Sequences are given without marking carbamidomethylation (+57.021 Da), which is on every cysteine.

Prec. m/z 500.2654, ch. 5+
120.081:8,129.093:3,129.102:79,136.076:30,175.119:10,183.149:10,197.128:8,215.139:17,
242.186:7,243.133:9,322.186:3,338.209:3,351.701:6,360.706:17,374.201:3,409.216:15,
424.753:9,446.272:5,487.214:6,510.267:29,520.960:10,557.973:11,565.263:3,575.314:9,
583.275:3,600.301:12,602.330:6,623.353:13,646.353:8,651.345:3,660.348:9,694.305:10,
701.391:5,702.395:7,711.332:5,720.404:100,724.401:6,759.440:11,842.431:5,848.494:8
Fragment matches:
120.081	immonium F
136.076	immonium Y
175.119	y1
197.128	int. LT-18
215.139	int. LT
242.186	int. LK
243.133	int. EL
322.186	y2
351.701	y6-18^2
360.706	y6^2
409.216	y3
424.753	y7^2
487.214	int. KEND
510.267	y4
520.960	y13^3
565.263	b5
623.353	y5
651.345	y11-18^2
660.348	y11^2
694.305	b6
702.395	y6-18
720.404	y6
724.401	y12^2
848.494	y7
Likeliest peptide: YKDGTELELKENDIKPLTSFR selected as M+1 (prob. 0.90)
Mods: none | Elemental formula: C111H178N28O37 | Theoretical neutral mass: 2495.2908 Da | Backbone bonds with an ion: 12 of 20 | From protein: Delta(14)-sterol reductase LBR (LBR, Q14739) | Position in protein: 41-61 | Precursor neutral mass: 2496.291 Da (M+1 peak) | Order not fixed by the main ion series: Y1-T5, L7-E8, E11-I14

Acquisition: The origin of the sample is Homo sapiens. For digestion, trypsin was used. Peptide fragmentation: HCD.